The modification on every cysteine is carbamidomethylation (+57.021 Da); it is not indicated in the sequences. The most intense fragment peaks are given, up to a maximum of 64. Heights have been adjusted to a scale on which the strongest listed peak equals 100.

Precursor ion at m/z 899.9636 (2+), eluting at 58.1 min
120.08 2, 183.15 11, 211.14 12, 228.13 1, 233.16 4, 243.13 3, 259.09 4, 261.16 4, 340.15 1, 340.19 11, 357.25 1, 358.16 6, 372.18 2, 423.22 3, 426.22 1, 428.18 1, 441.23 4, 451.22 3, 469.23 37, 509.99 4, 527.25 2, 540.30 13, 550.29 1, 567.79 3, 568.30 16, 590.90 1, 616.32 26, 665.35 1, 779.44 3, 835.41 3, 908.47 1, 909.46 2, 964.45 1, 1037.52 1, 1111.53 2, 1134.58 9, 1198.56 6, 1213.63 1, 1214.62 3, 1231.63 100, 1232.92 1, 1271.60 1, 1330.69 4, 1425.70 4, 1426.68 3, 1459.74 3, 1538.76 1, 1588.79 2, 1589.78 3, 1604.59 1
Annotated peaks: [(779.44, "y6"), (1037.52, "y8"), (1134.58, "y9"), (567.79, "y9++"), (1231.63, "y10"), (616.32, "y10++"), (1330.69, "y11"), (1459.74, "y12"), (1588.79, "y13"), (211.14, "b2"), (340.19, "b3"), (469.23, "b4"), (568.30, "b5"), (665.35, "b6"), (1213.63, "y10-H2O"), (451.22, "b4-H2O"), (550.29, "b5-H2O"), (183.15, "a2"), (441.23, "a4"), (540.30, "a5"), (228.13, "internal IN"), (243.13, "internal LE"), (259.09, "internal EE"), (340.15, "internal EEV-H2O"), (358.16, "internal EEV"), (372.18, "internal LEE"), (423.22, "internal EVPP")]
Potential peptides: {"PLEEVPPEEINYLTR": "secure, 99%"}
Calculated mass: 1797.9149 Da; Matched intensity: 84%; Source protein: Isopentenyl-diphosphate Delta-isomerase 1 (IDI1, Q13907); Taxon: Homo sapiens; Observed mass: 1797.913 Da; Residues the ladder does not order: P1-L2, I10-R15

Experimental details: This one is from Homo sapiens. MS/MS fragmentation: HCD.